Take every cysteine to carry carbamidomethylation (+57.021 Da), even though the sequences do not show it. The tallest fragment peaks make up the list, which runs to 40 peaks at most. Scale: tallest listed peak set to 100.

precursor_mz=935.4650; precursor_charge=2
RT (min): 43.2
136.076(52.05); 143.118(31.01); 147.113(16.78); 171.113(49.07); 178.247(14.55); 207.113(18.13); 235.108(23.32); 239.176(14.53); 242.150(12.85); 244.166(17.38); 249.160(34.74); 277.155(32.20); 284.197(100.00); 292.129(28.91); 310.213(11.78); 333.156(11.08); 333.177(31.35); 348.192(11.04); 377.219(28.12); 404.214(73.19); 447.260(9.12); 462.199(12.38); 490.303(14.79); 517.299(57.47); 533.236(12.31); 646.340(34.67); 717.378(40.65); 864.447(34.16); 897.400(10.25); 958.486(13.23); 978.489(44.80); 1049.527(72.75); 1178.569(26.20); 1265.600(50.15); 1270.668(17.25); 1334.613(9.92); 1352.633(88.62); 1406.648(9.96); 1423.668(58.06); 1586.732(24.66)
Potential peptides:
#1 GIIYASSEANFAEIAGEK [high, 99%]
PTMs: none
Elemental formula: C83H128N20O29
Precursor error: -0.1 ppm
Protein: Orotidine 5'-phosphate decarboxylase (pyrF, A0A2A6EHV6)
Residues: 241-258
Measured neutral mass: 1868.915 Da
Peak labels: 136.076 immonium Y, 143.118 a2, 147.113 y1, 171.113 b2, 207.113 int. YA-CO, 235.108 int. YA, 242.150 int. IAG, 249.160 int. IY-CO, 277.155 int. IY, 284.197 b3, 333.156 int. ANF, 333.177 y3, 348.192 int. IYA, 404.214 y4, 447.260 b4, 462.199 int. EANF, 517.299 y5, 646.340 y6, 717.378 y7, 864.447 y8, 978.489 y9, 1049.527 y10, 1178.569 y11, 1265.600 y12, 1334.613 y13-H2O, 1352.633 y13, 1406.648 y14-NH3, 1423.668 y14, 1586.732 y15

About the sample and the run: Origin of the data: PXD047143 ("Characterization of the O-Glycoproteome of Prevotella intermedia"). Sampled organism(s): Prevotella intermedia ATCC 25611 = DSM 20706. Cells lysed and fractionated; SDS-PAGE into 12 gel segments, in-gel trypsin digestion; Dionex UHPLC with Orbitrap Fusion Lumos, FAIMS, HCD/CID/ETD/EThcD. Experimental condition: strain: ATCC 25611. enzyme=trypsin. Fragmentation by HCD; spectra measured on Orbitrap Fusion Lumos.